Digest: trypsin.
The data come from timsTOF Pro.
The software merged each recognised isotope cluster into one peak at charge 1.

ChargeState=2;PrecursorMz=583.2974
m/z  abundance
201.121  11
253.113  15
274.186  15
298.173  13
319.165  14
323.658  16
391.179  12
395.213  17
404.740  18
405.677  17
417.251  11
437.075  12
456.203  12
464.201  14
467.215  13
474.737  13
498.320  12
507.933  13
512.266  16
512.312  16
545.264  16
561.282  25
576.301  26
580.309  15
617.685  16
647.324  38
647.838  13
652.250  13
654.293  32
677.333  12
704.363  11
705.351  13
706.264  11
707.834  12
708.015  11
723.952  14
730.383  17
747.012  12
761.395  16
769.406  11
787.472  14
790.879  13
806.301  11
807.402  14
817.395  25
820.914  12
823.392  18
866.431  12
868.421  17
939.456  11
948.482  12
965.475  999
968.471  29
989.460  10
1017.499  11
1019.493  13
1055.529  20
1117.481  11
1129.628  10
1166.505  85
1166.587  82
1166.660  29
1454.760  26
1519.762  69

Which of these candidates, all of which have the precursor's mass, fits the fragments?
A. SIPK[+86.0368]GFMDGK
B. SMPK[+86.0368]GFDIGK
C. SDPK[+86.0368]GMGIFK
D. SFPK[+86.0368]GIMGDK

Answer A: SIPK[+86.0368]GFMDGK.

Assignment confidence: fairly confident
Fragment annotation: y3 at 319.17, y6 at 654.29, y7 at 868.42, y8 at 965.48, b2 at 201.12, b3 at 298.17, b4 at 512.31, b9 at 1019.49, y8-17(2+) at 474.74, PK[+86.0368]GFM internal at 647.32